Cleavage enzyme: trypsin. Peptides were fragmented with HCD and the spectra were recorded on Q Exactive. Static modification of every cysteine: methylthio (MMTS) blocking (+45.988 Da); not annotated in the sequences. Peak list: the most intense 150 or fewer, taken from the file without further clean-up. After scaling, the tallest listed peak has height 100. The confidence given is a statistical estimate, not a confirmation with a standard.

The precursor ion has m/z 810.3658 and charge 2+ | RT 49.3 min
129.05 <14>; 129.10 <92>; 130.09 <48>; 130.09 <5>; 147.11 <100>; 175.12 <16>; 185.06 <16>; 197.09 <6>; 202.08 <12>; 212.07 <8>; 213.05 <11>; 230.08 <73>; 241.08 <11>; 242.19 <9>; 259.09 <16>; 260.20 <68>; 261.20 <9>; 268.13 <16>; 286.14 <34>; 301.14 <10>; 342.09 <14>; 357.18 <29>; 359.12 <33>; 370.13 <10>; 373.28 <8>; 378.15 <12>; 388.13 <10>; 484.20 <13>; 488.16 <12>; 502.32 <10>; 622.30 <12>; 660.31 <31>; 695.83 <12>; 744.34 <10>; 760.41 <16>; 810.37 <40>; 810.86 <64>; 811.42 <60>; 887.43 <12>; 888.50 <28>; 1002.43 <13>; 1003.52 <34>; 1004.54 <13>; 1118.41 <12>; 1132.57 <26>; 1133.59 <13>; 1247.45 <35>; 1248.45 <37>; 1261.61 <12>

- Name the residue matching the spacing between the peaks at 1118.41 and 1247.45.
  The residue mass of glutamate (E) is 129.04, which matches the gap of 129.04.

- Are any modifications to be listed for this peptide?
  No, nothing to report.

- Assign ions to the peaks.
  147.11  y1
260.20  y2
373.28  y3
502.32  y4
760.41  y6
888.50  y7
1132.57  y9
1261.61  y10
695.83  y11^2+
230.08  b2
359.12  b3
488.16  b4
1118.41  b9
1247.45  b10
129.10  y1-18
130.09  y1-17
242.19  y2-18
622.30  y10-18^2+
744.34  y12-17^2+
212.07  b2-18
213.05  b2-17
342.09  b3-17
202.08  a2
810.37  parent^2+
241.08  internal EE-18
259.09  internal EE
370.13  internal EEE-18
388.13  internal EEE
261.20  y2 isotope
1248.45  b10 isotope

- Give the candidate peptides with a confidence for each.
  * DNEEEDKEEEIIK (99%)